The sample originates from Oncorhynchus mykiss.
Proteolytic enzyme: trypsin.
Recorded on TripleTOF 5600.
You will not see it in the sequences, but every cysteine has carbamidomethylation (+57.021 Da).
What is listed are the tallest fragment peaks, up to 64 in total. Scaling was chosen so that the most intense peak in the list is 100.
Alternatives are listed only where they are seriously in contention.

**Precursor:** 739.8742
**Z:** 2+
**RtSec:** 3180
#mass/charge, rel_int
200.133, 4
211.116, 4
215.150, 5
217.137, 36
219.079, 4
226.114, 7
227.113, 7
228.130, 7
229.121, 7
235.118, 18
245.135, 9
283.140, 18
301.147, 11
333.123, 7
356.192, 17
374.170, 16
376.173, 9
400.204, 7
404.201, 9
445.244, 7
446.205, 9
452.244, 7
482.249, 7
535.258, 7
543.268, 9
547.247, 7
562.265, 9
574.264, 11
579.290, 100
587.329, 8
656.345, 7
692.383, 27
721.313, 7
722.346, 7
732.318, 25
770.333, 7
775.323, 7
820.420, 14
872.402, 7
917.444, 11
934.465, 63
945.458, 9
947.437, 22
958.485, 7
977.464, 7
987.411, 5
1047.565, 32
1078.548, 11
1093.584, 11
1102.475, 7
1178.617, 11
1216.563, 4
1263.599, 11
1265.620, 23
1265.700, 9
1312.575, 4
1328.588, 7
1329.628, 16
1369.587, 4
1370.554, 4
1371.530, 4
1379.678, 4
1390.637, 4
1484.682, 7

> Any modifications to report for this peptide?
No.

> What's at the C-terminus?
R = arginine.

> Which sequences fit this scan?
VNSMLNQIPSGYR (0.99)

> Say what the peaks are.
int SM = 219.079; b3-H2O = 283.140; b3 = 301.147; int NSM = 333.123; int LNQ = 356.192; int NSML = 446.205; y5-NH3 = 562.265; y5 = 579.290; y6 = 692.383; y7 = 820.420; y8-NH3 = 917.444; y8 = 934.465; y9 = 1047.565; y10 = 1178.617; y11 = 1265.620; y12 = 1379.678

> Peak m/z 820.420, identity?
Peak at m/z 820.420, assigned y7: the last 7 residues (QIPSGYR), charge 1+.